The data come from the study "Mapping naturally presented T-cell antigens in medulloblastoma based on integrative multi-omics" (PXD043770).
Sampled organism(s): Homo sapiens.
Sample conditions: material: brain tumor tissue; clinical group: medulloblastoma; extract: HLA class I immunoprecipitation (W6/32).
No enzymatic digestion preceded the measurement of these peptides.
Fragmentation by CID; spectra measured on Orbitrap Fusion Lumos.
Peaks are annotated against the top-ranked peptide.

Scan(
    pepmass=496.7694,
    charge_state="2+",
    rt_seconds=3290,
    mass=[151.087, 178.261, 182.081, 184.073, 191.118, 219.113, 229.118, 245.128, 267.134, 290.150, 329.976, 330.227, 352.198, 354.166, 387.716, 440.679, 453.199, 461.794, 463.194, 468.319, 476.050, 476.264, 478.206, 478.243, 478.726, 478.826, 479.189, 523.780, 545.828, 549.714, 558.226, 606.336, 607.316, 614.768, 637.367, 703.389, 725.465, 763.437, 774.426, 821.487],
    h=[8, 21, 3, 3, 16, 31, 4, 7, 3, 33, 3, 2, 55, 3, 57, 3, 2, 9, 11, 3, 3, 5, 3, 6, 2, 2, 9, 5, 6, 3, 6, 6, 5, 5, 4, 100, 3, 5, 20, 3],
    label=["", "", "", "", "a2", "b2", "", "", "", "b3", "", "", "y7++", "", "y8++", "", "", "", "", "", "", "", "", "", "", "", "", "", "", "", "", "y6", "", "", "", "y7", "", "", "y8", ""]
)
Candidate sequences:
1) FAAPGGFLGR (0.90)
PTMs: none
Formula: C47H69N13O11
Intensity explained: 67%
Bond coverage: 3 of 9
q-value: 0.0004
Protein: SHC-transforming protein 2 (SHC2, P98077)
Residues: 37-46
Residues the ladder does not order: F1-A2, G5-R10